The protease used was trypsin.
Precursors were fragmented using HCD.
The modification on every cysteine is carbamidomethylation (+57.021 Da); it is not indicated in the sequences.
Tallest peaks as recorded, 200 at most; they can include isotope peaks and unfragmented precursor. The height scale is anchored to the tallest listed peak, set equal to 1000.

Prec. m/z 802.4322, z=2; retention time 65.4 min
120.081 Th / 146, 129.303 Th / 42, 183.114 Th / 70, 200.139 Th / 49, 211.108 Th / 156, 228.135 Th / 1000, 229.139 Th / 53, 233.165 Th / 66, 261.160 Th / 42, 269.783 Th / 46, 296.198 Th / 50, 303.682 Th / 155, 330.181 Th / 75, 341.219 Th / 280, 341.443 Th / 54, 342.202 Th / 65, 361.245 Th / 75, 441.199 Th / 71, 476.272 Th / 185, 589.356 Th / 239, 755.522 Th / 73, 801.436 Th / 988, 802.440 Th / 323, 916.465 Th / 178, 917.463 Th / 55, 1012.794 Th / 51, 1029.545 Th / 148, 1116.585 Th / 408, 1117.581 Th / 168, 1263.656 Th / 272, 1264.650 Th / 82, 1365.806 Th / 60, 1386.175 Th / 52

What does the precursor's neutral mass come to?
It comes to 1602.850 Da, via (m/z − 1.00728) × 2.

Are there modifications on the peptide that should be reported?
The answer is no.

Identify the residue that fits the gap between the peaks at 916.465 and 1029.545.
The difference is 113.080, which corresponds to leucine or isoleucine (L/I), residue mass 113.084.

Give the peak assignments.
y3+ (361.25), y4+ (476.27), y5+ (589.36), y8+ (916.47), y9+ (1029.55), y10+ (1116.59), y11+ (1263.66), b2+ (228.14), b3+ (341.22), b2-NH3+ (211.11), a2+ (200.14), LF-CO internal (233.17), LF internal (261.16), LDPD internal (441.20), immonium F (120.08), b2+ isotope (229.14), y8+ isotope (917.46), y10+ isotope (1117.58), y11+ isotope (1264.65)

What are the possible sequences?
LNLFSLDPDIDTLK, secure

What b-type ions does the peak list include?
b2 and b3.

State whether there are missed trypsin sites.
Zero missed sites.

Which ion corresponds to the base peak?
Peak m/z 228.135 -> b2+: the first 2 residues (LN), charge 1+.

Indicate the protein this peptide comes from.
Dedicator of cytokinesis protein 10 (DOCK10, Q96BY6, Homo sapiens), residues 357 to 370.